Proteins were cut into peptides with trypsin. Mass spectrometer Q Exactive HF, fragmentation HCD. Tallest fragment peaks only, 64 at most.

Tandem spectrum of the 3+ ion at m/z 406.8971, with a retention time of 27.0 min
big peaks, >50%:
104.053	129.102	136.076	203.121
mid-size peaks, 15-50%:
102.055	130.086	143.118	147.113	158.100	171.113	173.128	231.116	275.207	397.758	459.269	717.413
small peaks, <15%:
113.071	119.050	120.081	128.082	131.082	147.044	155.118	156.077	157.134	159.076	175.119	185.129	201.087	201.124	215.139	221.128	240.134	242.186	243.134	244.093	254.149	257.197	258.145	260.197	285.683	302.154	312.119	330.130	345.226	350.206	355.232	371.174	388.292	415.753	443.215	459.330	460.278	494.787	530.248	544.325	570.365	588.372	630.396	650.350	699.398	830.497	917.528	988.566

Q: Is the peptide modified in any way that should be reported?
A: None to report.

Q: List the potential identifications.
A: MVASIEEAIKK [confident]

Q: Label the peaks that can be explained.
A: 102.06 immonium E, 104.05 immonium M, 129.10 y1-18, 130.09 y1-17, 131.08 AS-28 internal, 143.12 VA-28 internal, 147.11 y1, 157.13 AI-28 internal, 159.08 AS internal, 171.11 VA internal, 173.13 SI-28 internal, 185.13 AI internal, 201.09 EA internal, 201.12 SI internal, 203.12 a2, 215.14 IE-28 internal, 231.12 b2, 240.13 VAS-18 internal, 242.19 IK internal, 243.13 IE internal, 257.20 y2-18, 258.15 VAS internal, 275.21 y2, 285.68 y5-18^2, 302.15 b3, 312.12 EEA-18 internal, 330.13 EEA internal, 350.21 y6-18^2, 371.17 b4-18, 388.29 y3, 415.75 y7^2, 443.22 IEEA internal, 459.27 y8^2, 459.33 y4, 494.79 y9^2, 544.33 y10^2, 570.37 y5-18, 588.37 y5, 699.40 y6-18, 717.41 y6, 830.50 y7, 917.53 y8, 988.57 y9

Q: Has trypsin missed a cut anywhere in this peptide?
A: Number missed: 1, directly after K10.

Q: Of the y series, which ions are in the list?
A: y1, y2, y3, y4, y5, y6, y7, y8, y9 and y10.